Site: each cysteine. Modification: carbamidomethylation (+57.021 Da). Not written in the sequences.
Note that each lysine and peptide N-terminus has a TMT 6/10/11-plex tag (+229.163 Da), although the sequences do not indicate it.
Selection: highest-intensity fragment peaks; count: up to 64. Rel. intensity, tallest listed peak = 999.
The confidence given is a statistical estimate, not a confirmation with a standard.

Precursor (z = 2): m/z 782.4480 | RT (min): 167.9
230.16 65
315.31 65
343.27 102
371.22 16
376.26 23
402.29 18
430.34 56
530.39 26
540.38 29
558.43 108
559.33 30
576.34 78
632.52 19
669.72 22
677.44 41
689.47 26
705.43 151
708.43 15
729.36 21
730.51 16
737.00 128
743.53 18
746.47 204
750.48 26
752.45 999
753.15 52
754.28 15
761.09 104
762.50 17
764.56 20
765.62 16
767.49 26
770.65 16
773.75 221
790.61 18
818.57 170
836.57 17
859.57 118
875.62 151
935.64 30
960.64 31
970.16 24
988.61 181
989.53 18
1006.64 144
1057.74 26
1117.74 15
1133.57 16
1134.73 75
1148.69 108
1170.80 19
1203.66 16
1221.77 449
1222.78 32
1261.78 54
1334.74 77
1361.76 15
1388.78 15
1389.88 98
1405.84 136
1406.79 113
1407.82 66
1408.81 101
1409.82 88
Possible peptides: {"ISQFLGICIQR": 0.99}
Calculated monoisotopic mass: 1562.8806 Da | Explained intensity: 53% | From protein: Large ribosomal subunit protein bL19m (MRPL19, P49406) | Protein positions: 130-140 | Protein's organism: Homo sapiens | Precursor neutral mass: 1562.881 Da | Stretches of unproven order: none
Fragment matches:
230.16 65 none
315.31 65 a1+
343.27 102 b1+
371.22 16 none
376.26 23 none
402.29 18 none
430.34 56 b2+
530.39 26 a3+
540.38 29 b3-H2O+
558.43 108 b3+
559.33 30 none
576.34 78 y4+
632.52 19 none
669.72 22 none
677.44 41 a4+
689.47 26 y5+
705.43 151 b4+
708.43 15 none
729.36 21 y6-NH3+
730.51 16 none
737.00 128 none
743.53 18 none
746.47 204 y6+
750.48 26 none
752.45 999 none
753.15 52 none
754.28 15 none
761.09 104 none
762.50 17 none
764.56 20 none
765.62 16 none
767.49 26 none
770.65 16 none
773.75 221 prec-H2O++
790.61 18 none
818.57 170 b5+
836.57 17 none
859.57 118 y7+
875.62 151 b6+
935.64 30 none
960.64 31 a7+
970.16 24 none
988.61 181 b7+
989.53 18 none
1006.64 144 y8+
1057.74 26 none
1117.74 15 none
1133.57 16 none
1134.73 75 y9+
1148.69 108 b8+
1170.80 19 none
1203.66 16 y10-H2O+
1221.77 449 y10+
1222.78 32 y10+ 13C
1261.78 54 b9+
1334.74 77 none
1361.76 15 none
1388.78 15 none
1389.88 98 b10+
1405.84 136 none
1406.79 113 none
1407.82 66 none
1408.81 101 none
1409.82 88 none

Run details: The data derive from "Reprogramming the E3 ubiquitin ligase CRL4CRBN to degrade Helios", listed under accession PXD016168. Origin (species): Homo sapiens. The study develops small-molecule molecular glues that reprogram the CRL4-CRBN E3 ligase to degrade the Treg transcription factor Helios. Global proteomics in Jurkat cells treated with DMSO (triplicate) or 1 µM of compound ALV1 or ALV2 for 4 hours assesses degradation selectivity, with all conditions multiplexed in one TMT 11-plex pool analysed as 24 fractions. Conditions of this sample: run type: fraction series; strain: Jurkat; material: cells; health: T-cell acute lymphoblastic leukemia cell line; time: 4 hours; tmt channels: vehicle (DMSO) x3, ALV1 1 µM, ALV2 1 µM; fraction: 8. Cleaved with trypsin. The peptide ions were fragmented by CID; the mass spectrometer was Orbitrap Fusion Lumos. Fragment m/z values are accurate only to about 0.5.